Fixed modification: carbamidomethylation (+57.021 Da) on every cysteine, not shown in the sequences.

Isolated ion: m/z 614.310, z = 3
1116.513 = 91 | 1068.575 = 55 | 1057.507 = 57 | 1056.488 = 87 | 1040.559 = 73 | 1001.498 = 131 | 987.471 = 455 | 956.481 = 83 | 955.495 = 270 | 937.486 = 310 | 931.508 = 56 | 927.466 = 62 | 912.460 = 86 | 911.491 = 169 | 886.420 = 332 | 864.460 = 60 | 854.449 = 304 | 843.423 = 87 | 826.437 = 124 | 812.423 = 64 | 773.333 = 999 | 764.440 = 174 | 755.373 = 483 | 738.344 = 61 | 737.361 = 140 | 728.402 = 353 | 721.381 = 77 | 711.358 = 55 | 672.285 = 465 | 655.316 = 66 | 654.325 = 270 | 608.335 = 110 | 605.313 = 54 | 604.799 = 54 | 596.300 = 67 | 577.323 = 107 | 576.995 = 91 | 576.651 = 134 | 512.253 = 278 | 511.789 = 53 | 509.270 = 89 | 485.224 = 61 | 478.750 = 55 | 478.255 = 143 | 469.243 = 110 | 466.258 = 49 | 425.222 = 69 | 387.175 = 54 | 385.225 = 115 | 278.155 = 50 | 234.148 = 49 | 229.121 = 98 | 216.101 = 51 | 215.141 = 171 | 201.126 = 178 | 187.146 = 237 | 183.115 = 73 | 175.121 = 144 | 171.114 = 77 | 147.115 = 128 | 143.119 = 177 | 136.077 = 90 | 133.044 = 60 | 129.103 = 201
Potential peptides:
1. DLRPGDTVTITCSSYR (0.99)
Elemental formula: C76H125N23O28S | Intensity explained: 62% | Backbone bonds with an ion: 11 of 15 | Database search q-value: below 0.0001 | Protein: CD276 antigen (CD276, Q5ZPR3) | Location: 372-387 | Stretches of unproven order: D1-L2, P4-D6, S14-Y15
Fragment annotation:
1116.513 = 91 n/a | 1068.575 = 55 b10 | 1057.507 = 57 n/a | 1056.488 = 87 n/a | 1040.559 = 73 n/a | 1001.498 = 131 n/a | 987.471 = 455 y8 | 956.481 = 83 n/a | 955.495 = 270 b9 | 937.486 = 310 b9-H2O | 931.508 = 56 n/a | 927.466 = 62 n/a | 912.460 = 86 n/a | 911.491 = 169 n/a | 886.420 = 332 y7 | 864.460 = 60 n/a | 854.449 = 304 b8 | 843.423 = 87 n/a | 826.437 = 124 n/a | 812.423 = 64 n/a | 773.333 = 999 y6 | 764.440 = 174 n/a | 755.373 = 483 b7 | 738.344 = 61 b7-NH3 | 737.361 = 140 b7-H2O | 728.402 = 353 n/a | 721.381 = 77 n/a | 711.358 = 55 n/a | 672.285 = 465 y5 | 655.316 = 66 n/a | 654.325 = 270 b6 | 608.335 = 110 n/a | 605.313 = 54 n/a | 604.799 = 54 n/a | 596.300 = 67 n/a | 577.323 = 107 n/a | 576.995 = 91 n/a | 576.651 = 134 n/a | 512.253 = 278 y4 | 511.789 = 53 n/a | 509.270 = 89 n/a | 485.224 = 61 n/a | 478.750 = 55 n/a | 478.255 = 143 b9 2+ | 469.243 = 110 b9-H2O 2+ | 466.258 = 49 n/a | 425.222 = 69 y3 | 387.175 = 54 y6 2+ | 385.225 = 115 b3 | 278.155 = 50 n/a | 234.148 = 49 n/a | 229.121 = 98 b2 | 216.101 = 51 n/a | 215.141 = 171 internal-TI | 201.126 = 178 a2 | 187.146 = 237 internal-TI-CO | 183.115 = 73 n/a | 175.121 = 144 y1 | 171.114 = 77 n/a | 147.115 = 128 n/a | 143.119 = 177 n/a | 136.077 = 90 immonium Y | 133.044 = 60 immonium C(cam) | 129.103 = 201 n/a

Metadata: Species sampled: Homo sapiens. Sample conditions: strain: HK-2; material: cells; treatment: sodium oxalate. Proteins were proteolysed with trypsin. Run on Q Exactive, fragmented with HCD.